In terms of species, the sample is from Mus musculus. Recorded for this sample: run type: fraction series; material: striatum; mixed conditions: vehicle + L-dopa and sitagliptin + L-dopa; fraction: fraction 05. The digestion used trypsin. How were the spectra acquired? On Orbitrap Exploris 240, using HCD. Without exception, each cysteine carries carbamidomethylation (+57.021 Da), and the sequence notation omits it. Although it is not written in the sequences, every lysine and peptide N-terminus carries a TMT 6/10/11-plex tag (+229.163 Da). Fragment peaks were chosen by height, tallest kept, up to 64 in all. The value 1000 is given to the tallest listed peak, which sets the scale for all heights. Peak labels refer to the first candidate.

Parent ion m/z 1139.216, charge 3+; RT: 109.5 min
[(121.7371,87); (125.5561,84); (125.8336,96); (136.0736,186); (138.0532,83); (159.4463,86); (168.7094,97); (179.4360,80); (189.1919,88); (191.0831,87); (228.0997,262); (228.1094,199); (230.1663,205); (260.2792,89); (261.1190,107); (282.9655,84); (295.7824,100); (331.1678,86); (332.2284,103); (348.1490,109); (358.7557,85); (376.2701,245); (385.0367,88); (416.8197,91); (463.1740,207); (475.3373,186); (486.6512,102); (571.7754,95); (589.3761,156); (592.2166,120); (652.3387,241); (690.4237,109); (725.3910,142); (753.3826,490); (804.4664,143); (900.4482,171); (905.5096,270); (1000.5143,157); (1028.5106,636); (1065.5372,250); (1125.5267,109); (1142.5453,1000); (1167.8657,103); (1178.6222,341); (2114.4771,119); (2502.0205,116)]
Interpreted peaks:
136.07,imm Y
230.17,tag ion
261.12,int(PY)
348.15,int(PYS)
376.27,y(1)
463.17,int(PYSD)
475.34,y(2)
589.38,y(3)
592.22,int(PYSDE)
652.34,b(4)
690.42,y(4)
725.39,a(5)
753.38,b(5)
804.47,y(5)
900.45,b(6)
905.51,y(6)
1000.51,a(7)
1028.51,b(7)
1065.54,y(7)
1125.53,b(8)-NH3
1142.55,b(8)
1178.62,y(8)
Hits:
- TSSFTFQNPYSDEIEYVICTNTNVK - probable, 90%
Modified residues: only the fixed ones
Formula: C146[13C]8H233N33[15N]2O50S
Cleavages seen: 13 of 24
Protein match: Aryl hydrocarbon receptor nuclear translocator 2 (Arnt2, Q61324)